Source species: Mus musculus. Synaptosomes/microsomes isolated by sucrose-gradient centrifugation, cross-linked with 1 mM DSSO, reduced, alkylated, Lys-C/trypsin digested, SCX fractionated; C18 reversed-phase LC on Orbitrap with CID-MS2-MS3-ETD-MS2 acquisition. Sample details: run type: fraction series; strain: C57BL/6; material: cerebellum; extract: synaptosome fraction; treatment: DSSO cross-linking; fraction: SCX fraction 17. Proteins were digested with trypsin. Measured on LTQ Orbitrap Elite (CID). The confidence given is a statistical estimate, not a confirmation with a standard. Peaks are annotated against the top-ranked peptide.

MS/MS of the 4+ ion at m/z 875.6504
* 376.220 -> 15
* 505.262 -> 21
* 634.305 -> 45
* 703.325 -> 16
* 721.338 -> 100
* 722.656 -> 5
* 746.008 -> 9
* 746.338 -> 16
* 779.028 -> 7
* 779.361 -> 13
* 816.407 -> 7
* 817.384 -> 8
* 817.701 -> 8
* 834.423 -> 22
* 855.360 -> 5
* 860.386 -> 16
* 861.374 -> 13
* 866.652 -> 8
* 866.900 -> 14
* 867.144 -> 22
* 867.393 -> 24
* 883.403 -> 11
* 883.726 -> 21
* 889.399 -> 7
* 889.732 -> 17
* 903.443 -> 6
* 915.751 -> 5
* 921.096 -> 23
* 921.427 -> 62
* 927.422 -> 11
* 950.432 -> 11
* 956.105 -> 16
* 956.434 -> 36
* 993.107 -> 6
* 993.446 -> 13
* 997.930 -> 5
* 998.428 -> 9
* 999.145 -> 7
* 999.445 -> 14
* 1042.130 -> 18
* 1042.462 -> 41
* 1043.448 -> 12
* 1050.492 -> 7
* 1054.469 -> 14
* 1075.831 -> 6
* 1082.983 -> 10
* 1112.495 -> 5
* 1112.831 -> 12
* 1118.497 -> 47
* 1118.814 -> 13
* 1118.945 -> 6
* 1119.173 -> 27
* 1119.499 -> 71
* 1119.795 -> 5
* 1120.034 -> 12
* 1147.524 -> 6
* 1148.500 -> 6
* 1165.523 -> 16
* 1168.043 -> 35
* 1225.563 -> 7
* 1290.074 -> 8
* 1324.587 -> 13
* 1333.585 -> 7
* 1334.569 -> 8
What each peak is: 376.220 (y3), 505.262 (y4), 634.305 (y5), 721.338 (y6), 834.423 (y7), 1050.492 (y9), 1165.523 (y10), 1112.831 (y29³⁺), 855.360 (b14²⁺), 997.930 (b16²⁺), 1054.469 (b17²⁺), 703.325 (b17³⁺), 1082.983 (b18²⁺), 1118.497 (b19²⁺), 746.008 (b19³⁺), 1168.043 (b20²⁺), 779.028 (b20³⁺), 1225.563 (b21²⁺), 1290.074 (b22²⁺), 860.386 (b22³⁺), 1333.585 (b23²⁺), 889.399 (b23³⁺), 956.105 (b25³⁺), 1042.130 (b27³⁺), 816.407 (y7-H2O), 817.384 (y7-NH3), 903.443 (y8-H2O), 1147.524 (y10-H2O), 1148.500 (y10-NH3), 1324.587 (b23-H2O²⁺), 746.338 (b19³⁺ M+1), 779.361 (b20³⁺ M+1), 889.732 (b23³⁺ M+1), 956.434 (b25³⁺ M+1), 998.428 (b16²⁺ M+1), 1042.462 (b27³⁺ M+1)
Leading candidate: YSEEANRIEEC[Carbamidomethyl]EQAERLGAVDESLSEETQK, strong, 90%
Mods: carbamidomethylation on C11
Elemental formula: C142H227N41O60S
Monoisotopic mass: 3498.5693 Da
Share of listed intensity explained: 59%
Cleavages seen: 14 of 29
Measured neutral mass: 3498.572 Da